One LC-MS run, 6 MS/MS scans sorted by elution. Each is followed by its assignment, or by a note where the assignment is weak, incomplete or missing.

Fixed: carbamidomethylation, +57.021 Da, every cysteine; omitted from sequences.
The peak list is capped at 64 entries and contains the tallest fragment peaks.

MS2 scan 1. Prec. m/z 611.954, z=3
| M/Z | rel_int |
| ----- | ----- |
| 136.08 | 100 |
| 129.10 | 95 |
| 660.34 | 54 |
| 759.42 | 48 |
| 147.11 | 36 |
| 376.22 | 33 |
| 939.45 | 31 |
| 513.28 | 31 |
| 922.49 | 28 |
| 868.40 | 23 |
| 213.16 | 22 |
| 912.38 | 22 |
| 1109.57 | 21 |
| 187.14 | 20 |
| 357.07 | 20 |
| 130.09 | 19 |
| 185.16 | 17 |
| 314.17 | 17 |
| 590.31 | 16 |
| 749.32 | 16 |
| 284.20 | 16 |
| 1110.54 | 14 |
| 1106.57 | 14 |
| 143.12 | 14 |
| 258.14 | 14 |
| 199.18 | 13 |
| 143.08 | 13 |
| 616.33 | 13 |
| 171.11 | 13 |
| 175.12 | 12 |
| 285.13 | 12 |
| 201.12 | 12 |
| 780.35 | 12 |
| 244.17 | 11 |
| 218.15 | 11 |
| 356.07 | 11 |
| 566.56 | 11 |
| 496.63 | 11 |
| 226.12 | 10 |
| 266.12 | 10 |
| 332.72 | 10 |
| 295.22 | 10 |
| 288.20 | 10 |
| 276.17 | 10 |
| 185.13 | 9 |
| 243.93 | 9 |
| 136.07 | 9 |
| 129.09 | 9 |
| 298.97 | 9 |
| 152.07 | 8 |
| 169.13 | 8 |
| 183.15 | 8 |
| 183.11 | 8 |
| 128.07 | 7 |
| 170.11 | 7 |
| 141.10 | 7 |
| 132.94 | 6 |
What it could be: {"FKDQDDYYVFHAGTK": "99%"}
Backbone bonds with an ion: 8 of 14 | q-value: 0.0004 | Stretches of unproven order: F1-K2, D3-D6, A12-T14
Peak assignments:
129.10	y1-H2O
130.09	y1-NH3
136.08	imm Y
147.11	y1
276.17	b2
376.22	y4
513.28	y5
660.34	y6
749.32	b6
759.42	y7
912.38	b7
922.49	y8

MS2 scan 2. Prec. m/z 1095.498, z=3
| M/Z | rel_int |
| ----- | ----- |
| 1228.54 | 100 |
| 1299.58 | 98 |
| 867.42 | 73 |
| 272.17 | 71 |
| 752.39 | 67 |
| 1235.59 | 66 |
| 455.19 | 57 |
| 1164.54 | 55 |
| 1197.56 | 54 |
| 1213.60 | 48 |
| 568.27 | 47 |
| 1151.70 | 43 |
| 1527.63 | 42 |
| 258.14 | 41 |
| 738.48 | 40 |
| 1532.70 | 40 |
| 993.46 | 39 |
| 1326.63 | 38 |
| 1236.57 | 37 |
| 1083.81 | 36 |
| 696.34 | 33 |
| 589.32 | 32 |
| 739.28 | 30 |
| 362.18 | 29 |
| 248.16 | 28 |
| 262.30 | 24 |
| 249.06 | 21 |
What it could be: {"TSHEIQKIEM[+15.9949]WDNEDLADM[+15.9949]VDYEALEK": "90%"}
Backbone bonds with an ion: 9 of 26 | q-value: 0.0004 | Stretches of unproven order: T1-E4, K7-M10, W11-L16, D18-V20, E23-K27
Peak assignments:
258.14	y2-H2O
455.19	b4
568.27	b5
589.32	y5
696.34	b6
752.39	y6
867.42	y7
993.46	b16^2
1164.54	y10-CH4SO
1213.60	b10
1228.54	y10
1299.58	y11

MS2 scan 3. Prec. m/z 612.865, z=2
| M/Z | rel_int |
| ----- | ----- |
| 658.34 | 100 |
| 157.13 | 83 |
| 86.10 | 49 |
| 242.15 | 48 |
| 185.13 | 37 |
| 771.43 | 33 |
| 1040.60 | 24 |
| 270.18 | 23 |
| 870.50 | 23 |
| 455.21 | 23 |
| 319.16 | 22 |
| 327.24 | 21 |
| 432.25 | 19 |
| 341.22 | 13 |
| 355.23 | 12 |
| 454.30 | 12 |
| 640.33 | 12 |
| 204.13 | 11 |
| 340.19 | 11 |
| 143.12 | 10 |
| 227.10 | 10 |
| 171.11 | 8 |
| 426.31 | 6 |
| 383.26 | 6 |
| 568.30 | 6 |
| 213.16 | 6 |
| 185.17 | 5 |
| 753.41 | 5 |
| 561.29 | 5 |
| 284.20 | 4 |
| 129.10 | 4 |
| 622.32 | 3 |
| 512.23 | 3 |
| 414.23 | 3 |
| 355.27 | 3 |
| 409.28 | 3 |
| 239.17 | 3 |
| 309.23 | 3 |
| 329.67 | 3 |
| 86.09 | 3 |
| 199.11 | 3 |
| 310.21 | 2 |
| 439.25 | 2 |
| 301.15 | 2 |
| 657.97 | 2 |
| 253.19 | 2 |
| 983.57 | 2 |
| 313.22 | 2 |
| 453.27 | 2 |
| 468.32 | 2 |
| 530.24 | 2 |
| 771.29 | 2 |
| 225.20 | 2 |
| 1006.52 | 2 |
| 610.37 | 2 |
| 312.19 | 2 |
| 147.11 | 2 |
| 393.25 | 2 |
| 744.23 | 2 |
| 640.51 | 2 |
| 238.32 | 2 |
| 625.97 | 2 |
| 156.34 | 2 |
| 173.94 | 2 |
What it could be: {"LQLVLDPGTIR": "70%", "something unlisted": "30%"}
Peak assignments:
86.10	imm L/I
242.15	b2
327.24	a3
329.67	y6^2
355.23	b3
454.30	b4
640.33	y6-H2O
658.34	y6
753.41	y7-H2O
771.43	y7
870.50	y8
983.57	y9

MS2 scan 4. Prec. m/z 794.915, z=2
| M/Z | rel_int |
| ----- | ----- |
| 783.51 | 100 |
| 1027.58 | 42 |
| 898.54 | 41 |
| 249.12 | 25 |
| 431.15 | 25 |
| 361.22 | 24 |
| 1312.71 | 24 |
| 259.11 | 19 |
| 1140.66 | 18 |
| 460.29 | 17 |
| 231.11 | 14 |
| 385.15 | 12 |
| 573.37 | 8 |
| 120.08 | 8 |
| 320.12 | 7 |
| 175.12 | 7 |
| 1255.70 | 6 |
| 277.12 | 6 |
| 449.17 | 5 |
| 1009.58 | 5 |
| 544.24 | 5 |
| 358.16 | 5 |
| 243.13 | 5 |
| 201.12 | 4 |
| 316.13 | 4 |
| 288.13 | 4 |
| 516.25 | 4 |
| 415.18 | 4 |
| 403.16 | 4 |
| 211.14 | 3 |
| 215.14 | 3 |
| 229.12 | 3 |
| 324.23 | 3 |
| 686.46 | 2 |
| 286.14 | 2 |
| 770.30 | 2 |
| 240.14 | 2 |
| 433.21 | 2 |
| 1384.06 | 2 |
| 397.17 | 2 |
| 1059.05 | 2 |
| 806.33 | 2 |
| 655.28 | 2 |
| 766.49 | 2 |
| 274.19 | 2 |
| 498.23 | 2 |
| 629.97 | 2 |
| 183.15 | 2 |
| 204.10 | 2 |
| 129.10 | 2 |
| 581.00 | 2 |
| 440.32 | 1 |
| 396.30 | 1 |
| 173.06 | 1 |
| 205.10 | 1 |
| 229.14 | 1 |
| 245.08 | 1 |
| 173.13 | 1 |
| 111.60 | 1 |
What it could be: {"EFGDLEDPLLVSVR": "99%"}
Backbone bonds with an ion: 12 of 13 | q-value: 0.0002 | Stretches of unproven order: E1-F2
Peak assignments:
120.08	imm F
173.06	GD internal
175.12	y1
183.15	PL-CO internal
201.12	DL-CO internal
205.10	FG internal
211.14	PL internal
215.14	LE-CO internal
229.12	DL internal
243.13	LE internal
245.08	ED internal
249.12	a2
259.11	b2-H2O
274.19	y2
277.12	b2
286.14	GDL internal
316.13	b3-H2O
320.12	FGD internal
324.23	PLL internal
358.16	DLE internal
361.22	y3
415.18	GDLE internal
431.15	b4-H2O
433.21	FGDL internal
449.17	b4
460.29	y4
544.24	b5-H2O
573.37	y5
686.46	y6
766.49	y7-NH3
783.51	y7
806.33	b7
898.54	y8
1009.58	y9-H2O
1027.58	y9
1140.66	y10
1255.70	y11
1312.71	y12

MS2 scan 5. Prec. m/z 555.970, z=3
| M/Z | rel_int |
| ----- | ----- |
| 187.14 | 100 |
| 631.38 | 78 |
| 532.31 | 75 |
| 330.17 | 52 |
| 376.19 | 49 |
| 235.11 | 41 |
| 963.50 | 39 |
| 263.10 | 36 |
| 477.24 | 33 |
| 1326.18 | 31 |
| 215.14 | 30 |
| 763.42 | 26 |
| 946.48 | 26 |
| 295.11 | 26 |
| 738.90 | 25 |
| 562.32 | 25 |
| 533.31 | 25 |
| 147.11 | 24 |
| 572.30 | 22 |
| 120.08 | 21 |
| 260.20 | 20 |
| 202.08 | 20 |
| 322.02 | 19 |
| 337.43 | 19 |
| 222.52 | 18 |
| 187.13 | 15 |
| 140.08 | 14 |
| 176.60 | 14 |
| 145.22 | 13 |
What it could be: {"TIDFLLSNMVNSAIK": "99%"}
Backbone bonds with an ion: 8 of 14 | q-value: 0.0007 | Stretches of unproven order: T1-I2, S7-M9, N11-A13
Peak assignments:
120.08	imm F
147.11	y1
187.14	a2
202.08	SN internal
215.14	b2
235.11	DF-CO internal
260.20	y2
263.10	DF internal
330.17	b3
376.19	IDF internal
477.24	b4
532.31	y5
572.30	b5-H2O
631.38	y6
946.48	y9-NH3
963.50	y9

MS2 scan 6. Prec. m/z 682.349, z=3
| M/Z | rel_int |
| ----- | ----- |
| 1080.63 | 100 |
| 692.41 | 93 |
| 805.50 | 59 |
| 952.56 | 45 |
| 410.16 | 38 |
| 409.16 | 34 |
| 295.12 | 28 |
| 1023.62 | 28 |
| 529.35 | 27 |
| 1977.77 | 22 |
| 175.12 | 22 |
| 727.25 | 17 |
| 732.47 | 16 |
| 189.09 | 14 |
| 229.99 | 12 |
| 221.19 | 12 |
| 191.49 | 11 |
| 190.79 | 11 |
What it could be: {"DTTGAGDSFIGAFLYQLLR": "90%"}
Backbone bonds with an ion: 7 of 18 | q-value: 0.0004 | Stretches of unproven order: D1-I10, Q16-L18
Peak assignments:
175.12	y1
189.09	a2
529.35	y4
692.41	y5
805.50	y6
952.56	y7
1023.62	y8
1080.63	y9

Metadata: Species in the dataset: Anaerostipes caccae and Pseudoramibacter alactolyticus. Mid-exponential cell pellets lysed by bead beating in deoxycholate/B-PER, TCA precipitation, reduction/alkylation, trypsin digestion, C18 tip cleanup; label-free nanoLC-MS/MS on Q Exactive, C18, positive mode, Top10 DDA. Sample conditions: material: cells; time: mid-exponential phase. Digestion was done with trypsin. The instrument was Q Exactive, and the fragmentation method was HCD.